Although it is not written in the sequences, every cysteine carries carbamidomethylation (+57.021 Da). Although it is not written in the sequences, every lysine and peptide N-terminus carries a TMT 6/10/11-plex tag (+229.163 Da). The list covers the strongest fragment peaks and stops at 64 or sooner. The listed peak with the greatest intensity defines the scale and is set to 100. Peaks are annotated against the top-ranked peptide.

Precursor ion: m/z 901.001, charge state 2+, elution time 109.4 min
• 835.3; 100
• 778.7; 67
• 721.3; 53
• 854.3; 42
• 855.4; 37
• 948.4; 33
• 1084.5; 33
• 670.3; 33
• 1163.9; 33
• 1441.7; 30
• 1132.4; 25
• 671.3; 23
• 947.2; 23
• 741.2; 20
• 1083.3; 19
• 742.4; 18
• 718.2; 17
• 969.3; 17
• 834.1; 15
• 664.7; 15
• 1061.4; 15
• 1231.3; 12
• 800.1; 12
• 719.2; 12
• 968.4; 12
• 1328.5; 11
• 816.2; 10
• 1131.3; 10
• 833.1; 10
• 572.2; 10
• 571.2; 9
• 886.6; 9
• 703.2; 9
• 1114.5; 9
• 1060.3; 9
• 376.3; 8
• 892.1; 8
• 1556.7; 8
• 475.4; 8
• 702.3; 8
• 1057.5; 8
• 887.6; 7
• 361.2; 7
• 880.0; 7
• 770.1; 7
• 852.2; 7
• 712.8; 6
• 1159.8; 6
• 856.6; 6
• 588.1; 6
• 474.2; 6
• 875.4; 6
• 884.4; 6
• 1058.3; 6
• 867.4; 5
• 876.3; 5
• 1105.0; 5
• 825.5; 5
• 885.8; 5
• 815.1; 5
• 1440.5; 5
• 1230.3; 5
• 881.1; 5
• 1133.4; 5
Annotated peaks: {"y4": 474.2, "y6 +PF": 718.2, "y7 +D": 833.1, "y8 +N": 947.2, "y9 +I": 1060.3, "y10 +A": 1131.3, "y11 +V": 1230.3, "b3 +VEI": 571.2, "b4 +V": 670.3, "b5 +A": 741.2, "b6 +I": 854.3, "b7 +N": 968.4, "b8 +D": 1083.3, "b11 +PFI": 1440.5, "y7-18": 815.1, "y7-17": 816.2, "p-18^2+": 892.1}
Possible sequences: {"VEIVAINDPFIDLN": 0.99}
Modified residues: only the fixed ones; Formula: C80[13C]4H134N17[15N]O25; Peptide ends: one end was not made by the enzyme

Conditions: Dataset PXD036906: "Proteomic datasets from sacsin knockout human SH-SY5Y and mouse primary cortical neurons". Taxonomy: Mus musculus. The protein sample was treated with trypsin for digestion. Ions fragmented via CID. MS2 resolution: low (0.5 m/z tolerance).